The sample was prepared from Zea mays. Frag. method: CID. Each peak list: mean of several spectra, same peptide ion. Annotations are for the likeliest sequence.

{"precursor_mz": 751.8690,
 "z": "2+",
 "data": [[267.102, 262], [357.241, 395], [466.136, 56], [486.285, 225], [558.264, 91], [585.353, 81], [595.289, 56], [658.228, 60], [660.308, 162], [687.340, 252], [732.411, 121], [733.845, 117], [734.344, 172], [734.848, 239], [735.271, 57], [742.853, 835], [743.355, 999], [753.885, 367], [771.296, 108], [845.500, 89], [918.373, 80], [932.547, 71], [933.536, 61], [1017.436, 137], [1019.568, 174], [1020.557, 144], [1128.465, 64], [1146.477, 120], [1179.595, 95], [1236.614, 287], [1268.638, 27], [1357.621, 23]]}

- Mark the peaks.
  357.241,y3
486.285,y4
585.353,y5
732.411,y6
845.500,y7
932.547,y8
1019.568,y9
1179.595,y10
1236.614,y11
687.340,y12(2+)
267.102,b2
658.228,b6
771.296,b7
918.373,b8
1017.436,b9
1146.477,b10
466.136,b4-H2O
1128.465,b10-H2O
742.853,precursor-H2O(2+)
743.355,precursor-NH3(2+)
933.536,y8 M+1
1020.557,y9 M+1

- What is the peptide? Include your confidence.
  EHGC[+57.0215]SSLFVEPLK [secure, 99%]

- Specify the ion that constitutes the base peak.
  The peak at m/z 743.355 is the ion precursor-NH3(2+), which here means the whole peptide after loss of ammonia.

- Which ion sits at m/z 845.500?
  The peak at m/z 845.500 comes from y7, that is, the last 7 residues (LFVEPLK), charge 1+.

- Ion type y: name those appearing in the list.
  y3, y4, y5, y6, y7, y8, y9, y10, y11 and y12.

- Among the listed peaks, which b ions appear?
  b2, b6, b7, b8, b9 and b10.